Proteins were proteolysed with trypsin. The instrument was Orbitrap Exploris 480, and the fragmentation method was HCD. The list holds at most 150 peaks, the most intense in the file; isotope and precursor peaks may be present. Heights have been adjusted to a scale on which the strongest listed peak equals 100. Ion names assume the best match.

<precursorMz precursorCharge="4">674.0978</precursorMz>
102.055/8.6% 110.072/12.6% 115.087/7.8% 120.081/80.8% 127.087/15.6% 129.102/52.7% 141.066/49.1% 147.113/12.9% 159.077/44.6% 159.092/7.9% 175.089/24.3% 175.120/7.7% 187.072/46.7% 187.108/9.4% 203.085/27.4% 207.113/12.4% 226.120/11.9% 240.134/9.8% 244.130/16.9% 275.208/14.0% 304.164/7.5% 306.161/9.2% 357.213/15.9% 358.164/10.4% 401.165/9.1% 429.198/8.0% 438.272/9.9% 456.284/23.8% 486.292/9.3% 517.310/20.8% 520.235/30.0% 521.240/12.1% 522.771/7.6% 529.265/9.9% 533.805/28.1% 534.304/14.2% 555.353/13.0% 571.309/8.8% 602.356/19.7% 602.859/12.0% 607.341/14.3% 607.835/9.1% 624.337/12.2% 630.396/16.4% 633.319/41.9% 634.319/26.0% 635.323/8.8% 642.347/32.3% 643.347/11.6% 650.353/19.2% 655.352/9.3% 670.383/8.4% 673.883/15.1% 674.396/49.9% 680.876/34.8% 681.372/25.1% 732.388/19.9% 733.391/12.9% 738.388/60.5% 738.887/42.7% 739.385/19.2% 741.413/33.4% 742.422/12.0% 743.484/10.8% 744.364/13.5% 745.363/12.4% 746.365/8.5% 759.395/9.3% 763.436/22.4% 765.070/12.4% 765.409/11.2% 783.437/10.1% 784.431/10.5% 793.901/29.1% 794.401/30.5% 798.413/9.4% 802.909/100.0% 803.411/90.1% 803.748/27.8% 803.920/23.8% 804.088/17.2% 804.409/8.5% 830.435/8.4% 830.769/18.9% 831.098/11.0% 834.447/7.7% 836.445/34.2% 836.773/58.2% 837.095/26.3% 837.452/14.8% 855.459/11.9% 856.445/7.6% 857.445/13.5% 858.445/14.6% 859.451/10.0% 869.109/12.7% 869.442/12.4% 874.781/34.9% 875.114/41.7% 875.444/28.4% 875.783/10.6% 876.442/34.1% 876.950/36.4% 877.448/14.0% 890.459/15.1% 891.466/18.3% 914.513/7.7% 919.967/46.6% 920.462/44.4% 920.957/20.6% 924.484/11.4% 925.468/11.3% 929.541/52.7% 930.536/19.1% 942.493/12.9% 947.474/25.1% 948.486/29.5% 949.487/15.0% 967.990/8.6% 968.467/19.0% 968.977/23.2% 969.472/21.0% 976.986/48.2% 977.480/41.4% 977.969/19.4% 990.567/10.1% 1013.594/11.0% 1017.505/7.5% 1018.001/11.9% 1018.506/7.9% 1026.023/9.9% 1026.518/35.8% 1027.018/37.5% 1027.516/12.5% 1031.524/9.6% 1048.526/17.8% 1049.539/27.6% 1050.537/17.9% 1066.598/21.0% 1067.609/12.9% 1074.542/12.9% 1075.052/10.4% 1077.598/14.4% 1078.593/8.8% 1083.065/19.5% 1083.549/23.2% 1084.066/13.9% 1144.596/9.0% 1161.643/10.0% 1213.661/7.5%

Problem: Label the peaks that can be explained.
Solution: [(147.113, "y1+"), (275.208, "y2+"), (517.310, "y4+"), (630.396, "y5+"), (743.484, "y6+"), (929.541, "y8+"), (1066.598, "y9+"), (533.805, "y9++"), (1213.661, "y10+"), (607.341, "y10++"), (680.876, "y11++"), (738.388, "y12++"), (802.909, "y13++"), (876.442, "y14++"), (919.967, "y15++"), (976.986, "y16++"), (1026.518, "y17++"), (1083.065, "y18++"), (765.070, "y19+++"), (836.445, "y21+++"), (874.781, "y22+++"), (187.072, "b2+"), (401.165, "b4+"), (529.265, "b5+"), (642.347, "b6+"), (741.413, "b7+"), (855.459, "b8+"), (942.493, "b9+"), (129.102, "y1-H2O+"), (793.901, "y13-H2O++"), (967.990, "y16-H2O++"), (968.467, "y16-NH3++"), (1017.505, "y17-H2O++"), (1018.001, "y17-NH3++"), (1074.542, "y18-NH3++"), (624.337, "b6-H2O+"), (924.484, "b9-H2O+"), (925.468, "b9-NH3+"), (159.077, "a2+"), (244.130, "internal-DK"), (357.213, "internal-DKL"), (456.284, "internal-VDKL"), (102.055, "Imm-E"), (110.072, "Imm-H"), (120.081, "Imm-F"), (534.304, "y9++ iso1"), (643.347, "b6+ iso1"), (681.372, "y11++ iso1"), (738.887, "y12++ iso1"), (739.385, "y12++ iso2"), (742.422, "b7+ iso1"), (765.409, "y19+++ iso1"), (794.401, "y13-H2O++ iso1"), (803.411, "y13++ iso1"), (836.773, "y21+++ iso1"), (875.114, "y22+++ iso1"), (875.444, "y22+++ iso2"), (875.783, "y22+++ iso3"), (876.950, "y14++ iso1"), (877.448, "y14++ iso2"), (920.462, "y15++ iso1"), (920.957, "y15++ iso2"), (968.977, "y16-NH3++ iso1"), (969.472, "y16-NH3++ iso2"), (977.480, "y16++ iso1"), (1018.506, "y17-NH3++ iso1"), (1027.018, "y17++ iso1"), (1027.516, "y17++ iso2"), (1067.609, "y9+ iso1"), (1075.052, "y18-NH3++ iso1")]

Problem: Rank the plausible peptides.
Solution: ADVDKLVNSFEDFFHGEILNQKK
Probability: 0.99
Probable co-eluting peptide: AMLEDIAILTGGTVISEER/3 at m/z 673.36, with y1+ 175.120, b2+ 203.085, y2+ 304.164, y4+ 520.235, y5+ 633.319, y6+ 732.388, b7+ 744.364, b8+ 857.445, y8+ 890.459, y10+ 1048.526